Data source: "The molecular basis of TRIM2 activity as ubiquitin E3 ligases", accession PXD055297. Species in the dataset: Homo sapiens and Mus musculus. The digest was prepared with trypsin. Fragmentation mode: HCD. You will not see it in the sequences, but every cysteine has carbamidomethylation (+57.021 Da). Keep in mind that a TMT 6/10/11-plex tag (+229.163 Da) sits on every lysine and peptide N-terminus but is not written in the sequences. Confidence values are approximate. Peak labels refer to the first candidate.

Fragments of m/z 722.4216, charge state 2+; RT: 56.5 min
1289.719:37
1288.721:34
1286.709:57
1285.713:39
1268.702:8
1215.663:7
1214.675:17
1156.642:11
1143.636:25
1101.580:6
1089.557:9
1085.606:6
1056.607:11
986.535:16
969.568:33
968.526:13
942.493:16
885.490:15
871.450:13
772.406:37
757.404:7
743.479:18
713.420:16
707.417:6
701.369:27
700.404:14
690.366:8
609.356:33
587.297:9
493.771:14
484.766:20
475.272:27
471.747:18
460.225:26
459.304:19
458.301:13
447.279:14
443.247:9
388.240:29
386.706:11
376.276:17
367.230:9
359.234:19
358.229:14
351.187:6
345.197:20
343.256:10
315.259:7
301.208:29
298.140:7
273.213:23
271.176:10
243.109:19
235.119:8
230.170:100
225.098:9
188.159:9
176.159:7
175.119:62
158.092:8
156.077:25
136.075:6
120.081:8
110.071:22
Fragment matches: {"175.119": "y1 +R", "743.479": "y7", "969.568": "y9 +PE", "1056.607": "y10 +S", "1143.636": "y11 +S", "301.208": "b1 +A", "388.240": "b2 +S", "475.272": "b3 +S", "701.369": "b5 +PE", "772.406": "b6 +A", "885.490": "b7 +L", "986.535": "b8 +T", "1085.606": "b9 +V", "1156.642": "b10 +A", "158.092": "y1-NH3", "271.176": "y2-NH3", "968.526": "b8-H2O", "273.213": "a1", "447.279": "a3", "713.420": "p-H2O++", "298.140": "PEA internal", "230.170": "intact tag"}
Top hit: ASSPEALTVAIR
P(correct): 0.99
Theoretical neutral mass: 1442.8296 Da | Explained intensity: 45% | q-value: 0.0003 | Cleavage: one end was not made by the enzyme | Residues the ladder does not order: P4-E5